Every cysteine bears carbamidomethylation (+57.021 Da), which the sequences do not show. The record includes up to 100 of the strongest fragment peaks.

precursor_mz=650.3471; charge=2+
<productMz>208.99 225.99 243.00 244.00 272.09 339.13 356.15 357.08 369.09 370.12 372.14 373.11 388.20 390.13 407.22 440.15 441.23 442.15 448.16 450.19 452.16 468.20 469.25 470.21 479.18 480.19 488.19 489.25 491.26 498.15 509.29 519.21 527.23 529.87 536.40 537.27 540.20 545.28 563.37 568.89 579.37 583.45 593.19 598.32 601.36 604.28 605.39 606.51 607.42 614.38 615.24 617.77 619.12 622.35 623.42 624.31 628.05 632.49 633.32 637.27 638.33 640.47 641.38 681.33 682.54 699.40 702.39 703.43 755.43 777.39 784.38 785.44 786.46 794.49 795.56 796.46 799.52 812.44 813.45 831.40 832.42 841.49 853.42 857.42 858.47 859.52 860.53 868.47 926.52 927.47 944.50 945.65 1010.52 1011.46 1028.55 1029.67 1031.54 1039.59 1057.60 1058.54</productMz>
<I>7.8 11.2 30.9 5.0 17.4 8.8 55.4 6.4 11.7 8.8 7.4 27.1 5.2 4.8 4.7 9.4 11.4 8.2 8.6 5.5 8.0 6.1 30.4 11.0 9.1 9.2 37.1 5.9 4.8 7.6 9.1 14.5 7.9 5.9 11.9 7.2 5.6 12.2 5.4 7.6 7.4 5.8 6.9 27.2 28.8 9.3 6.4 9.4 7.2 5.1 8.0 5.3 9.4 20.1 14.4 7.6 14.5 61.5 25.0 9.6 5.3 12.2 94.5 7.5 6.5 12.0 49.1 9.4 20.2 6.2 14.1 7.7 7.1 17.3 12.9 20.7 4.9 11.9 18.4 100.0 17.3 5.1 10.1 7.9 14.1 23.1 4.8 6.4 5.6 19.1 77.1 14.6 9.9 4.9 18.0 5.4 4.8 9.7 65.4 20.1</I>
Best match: NQLLETIDTPR (confidence 0.99)
Modifications: none | Calculated mass: 1298.6830 Da | Mass error: -2.6 ppm | Bond coverage: 8 of 10 | Source protein: Putative Zn-dependent peptidase (HNR31_003375, A0A7V9Z9H2) | Order not fixed by the main ion series: N1-Q2, P10-R11
Annotated peaks: b2-NH3+ at 225.99 | b2+ at 243.00 | y2+ at 272.09 | b3-NH3+ at 339.13 | b3+ at 356.15 | b3+ 13C at 357.08 | y3+ at 373.11 | a4+ at 441.23 | b4-NH3+ at 452.16 | b4+ at 469.25 | y4+ at 488.19 | y4+ 13C at 489.25 | b5+ at 598.32 | y5+ at 601.36 | precursor-H2O++ at 641.38 | b6-H2O+ at 681.33 | b6+ at 699.40 | y6+ at 702.39 | y6+ 13C at 703.43 | b7-H2O+ at 794.49 | b7+ at 812.44 | y7-H2O+ at 813.45 | y7+ at 831.40 | y7+ 13C at 832.42 | y8-H2O+ at 926.52 | b8+ at 927.47 | y8+ at 944.50 | y8+ 13C at 945.65 | b9-H2O+ at 1010.52 | b9+ at 1028.55 | b9+ 13C at 1029.67 | y9-H2O+ at 1039.59 | y9+ at 1057.60 | y9+ 13C at 1058.54

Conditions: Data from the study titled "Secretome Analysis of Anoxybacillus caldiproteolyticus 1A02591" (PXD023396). The biological source of the sample is Thermaerobacillus caldiproteolyticus. Culture supernatant after 12 h at 55°C in casein medium; proteins precipitated with TCA/acetone, denatured in guanidine-HCl, reduced, alkylated, trypsin digested, ZipTip C18 desalted; LC-MS/MS on LTQ Orbitrap Elite. The sample: strain: 1A02591; material: culture supernatant (secretome); medium: casein medium (0.3% casein, 0.2% yeast extract, artificial seawater, pH 7.5); time: 12 h growth at 55°C; extract: TCA/acetone precipitated proteins, trypsin digest; genome: JAEILW000000000. enzyme=trypsin. Acquisition: CID on LTQ Orbitrap Elite. Fragment m/z values are accurate only to about 0.5.